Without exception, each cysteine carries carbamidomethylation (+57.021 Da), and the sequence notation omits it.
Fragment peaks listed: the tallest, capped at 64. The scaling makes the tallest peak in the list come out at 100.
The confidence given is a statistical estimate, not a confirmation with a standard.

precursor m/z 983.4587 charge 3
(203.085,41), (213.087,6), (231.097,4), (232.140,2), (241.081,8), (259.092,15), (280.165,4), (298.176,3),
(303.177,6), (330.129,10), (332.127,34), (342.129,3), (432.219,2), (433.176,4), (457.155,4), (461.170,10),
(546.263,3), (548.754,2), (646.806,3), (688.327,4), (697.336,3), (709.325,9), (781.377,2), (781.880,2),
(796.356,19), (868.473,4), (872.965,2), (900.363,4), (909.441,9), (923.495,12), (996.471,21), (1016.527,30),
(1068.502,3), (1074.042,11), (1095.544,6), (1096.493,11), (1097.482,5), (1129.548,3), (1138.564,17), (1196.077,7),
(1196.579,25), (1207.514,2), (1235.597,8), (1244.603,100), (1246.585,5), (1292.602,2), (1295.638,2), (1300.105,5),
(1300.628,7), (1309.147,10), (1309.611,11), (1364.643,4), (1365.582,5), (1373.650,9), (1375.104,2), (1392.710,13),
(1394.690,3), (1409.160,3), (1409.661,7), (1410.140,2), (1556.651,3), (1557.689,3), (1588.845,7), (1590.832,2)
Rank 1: MAEEPDEDGETRPVPVTVSLSYNEAGR
ID confidence: confident, 99%
PTMs: none | Calculated monoisotopic mass: 2947.3505 Da | Matched intensity: 83% | Cleavages seen: 22 of 26 | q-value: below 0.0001 | Species: Cupriavidus metallidurans
Matched peaks: {"y2": 232.140, "y3": 303.177, "y4": 432.219, "y5": 546.263, "y6": 709.325, "y7": 796.356, "y8": 909.441, "y9": 996.471, "y10": 1095.544, "y11": 1196.579, "y13": 1392.710, "y15": 1588.845, "y16++": 872.965, "y17++": 923.495, "y19++": 1016.527, "y20++": 1074.042, "y21++": 1138.564, "y22++": 1196.077, "y23++": 1244.603, "y25++": 1373.650, "y26++": 1409.160, "b2": 203.085, "b3": 332.127, "b4": 461.170, "b14": 1556.651, "y21-H2O++": 1129.548, "y23-H2O++": 1235.597, "y24-H2O++": 1300.105, "y25-H2O++": 1364.643, "b20-NH3++": 1068.502, "a4": 433.176, "int(PD)": 213.087, "int(ET)": 231.097, "int(EE-H2O)": 241.081, "int(EE)": 259.092, "int(PVT-H2O)": 280.165, "int(PVT)": 298.176, "int(AEE)": 330.129, "int(EPD)": 342.129, "int(PDED)": 457.155, "y26++ isotope": 1409.661}

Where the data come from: The analysed material came from Cupriavidus metallidurans CH34. The sample: medium: Tris-buffered mineral salt medium with sodium gluconate. Digestion: trypsin. Instrument: Orbitrap Exploris 480, HCD.